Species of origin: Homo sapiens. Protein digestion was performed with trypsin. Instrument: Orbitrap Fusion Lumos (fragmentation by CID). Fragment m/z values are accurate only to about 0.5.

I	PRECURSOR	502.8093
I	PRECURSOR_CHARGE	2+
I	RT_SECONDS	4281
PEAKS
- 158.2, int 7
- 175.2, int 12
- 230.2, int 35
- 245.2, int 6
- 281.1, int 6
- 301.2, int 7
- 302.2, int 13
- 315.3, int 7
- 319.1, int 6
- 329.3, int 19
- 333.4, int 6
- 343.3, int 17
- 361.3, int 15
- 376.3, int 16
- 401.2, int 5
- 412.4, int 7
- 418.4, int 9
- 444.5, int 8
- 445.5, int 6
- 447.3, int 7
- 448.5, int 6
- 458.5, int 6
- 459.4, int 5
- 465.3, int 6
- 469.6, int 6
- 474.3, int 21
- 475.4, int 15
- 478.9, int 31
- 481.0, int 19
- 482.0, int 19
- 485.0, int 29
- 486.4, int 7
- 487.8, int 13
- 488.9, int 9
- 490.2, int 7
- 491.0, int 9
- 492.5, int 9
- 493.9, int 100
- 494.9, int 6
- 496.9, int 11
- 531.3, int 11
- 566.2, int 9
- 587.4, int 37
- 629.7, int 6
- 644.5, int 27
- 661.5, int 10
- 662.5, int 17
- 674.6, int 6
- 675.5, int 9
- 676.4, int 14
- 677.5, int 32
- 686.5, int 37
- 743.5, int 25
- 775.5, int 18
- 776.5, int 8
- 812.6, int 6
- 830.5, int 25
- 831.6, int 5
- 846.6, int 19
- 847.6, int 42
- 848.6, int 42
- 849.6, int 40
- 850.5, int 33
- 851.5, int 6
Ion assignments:
- y1 +R, 175.2
- y3 +GS, 319.1
- y4 +V, 418.4
- y5 +L, 531.3
- y6 +L, 644.5
- b1 +[TMT6plex]-M, 361.3
- b2 +L, 474.3
- b3 +L, 587.4
- b4 +V, 686.5
- b5 +G, 743.5
- b6 +S, 830.5
- y1-NH3, 158.2
- y2-NH3, 245.2
- y3-H2O, 301.2
- y3-NH3, 302.2
- y4-NH3, 401.2
- b6-H2O, 812.6
- a1, 333.4
- precursor-H2O++, 493.9
- b6 iso1, 831.6
Peptide call: [TMT6plex]-MLLVGSR [0.99]
Monoisotopic mass: 1003.6051 Da | Mass error: -1.1 ppm | Intensity explained: 37% | Protein: Huntingtin-interacting protein 1 (HIP1, O00291) | Residues: 622-628 | Precursor neutral mass: 1003.604 Da